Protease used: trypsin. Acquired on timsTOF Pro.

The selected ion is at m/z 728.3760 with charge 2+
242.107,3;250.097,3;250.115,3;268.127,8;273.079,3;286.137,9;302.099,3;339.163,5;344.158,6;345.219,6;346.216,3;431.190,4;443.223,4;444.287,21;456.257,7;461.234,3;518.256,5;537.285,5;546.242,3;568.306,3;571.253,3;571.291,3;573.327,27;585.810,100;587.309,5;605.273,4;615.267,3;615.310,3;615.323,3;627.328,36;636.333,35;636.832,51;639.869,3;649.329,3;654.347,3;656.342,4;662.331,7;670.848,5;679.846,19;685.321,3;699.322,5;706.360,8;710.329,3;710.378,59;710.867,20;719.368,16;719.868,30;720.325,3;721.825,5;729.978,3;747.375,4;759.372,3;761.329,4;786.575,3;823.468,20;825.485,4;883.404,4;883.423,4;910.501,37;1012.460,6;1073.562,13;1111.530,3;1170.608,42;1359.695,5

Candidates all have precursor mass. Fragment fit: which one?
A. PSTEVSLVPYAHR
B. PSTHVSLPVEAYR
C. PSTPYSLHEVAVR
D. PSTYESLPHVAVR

Answer: C (PSTPYSLHEVAVR).

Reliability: 99%
Peak annotations:
- y10²⁺, 585.810
- y6, 710.378
- y11²⁺ M+1, 636.832
- y10, 1170.608
- y8, 910.501
- y11-H2O²⁺, 627.328
- y11²⁺, 636.333
- prec-NH3²⁺, 719.868
- y5, 573.327
- y4, 444.287
- y7, 823.468
- y12²⁺, 679.846
- prec-H2O²⁺, 719.368
- y9, 1073.562
- b3, 286.137
- b3-H2O, 268.127
- y3, 345.219
- b9, 1012.460
- a5, 518.256
- y12-H2O²⁺, 670.848
- y9²⁺, 537.285
- b8, 883.423
- b10, 1111.530
- internal-PYSL, 461.234
- b6-H2O, 615.267
- b5, 546.242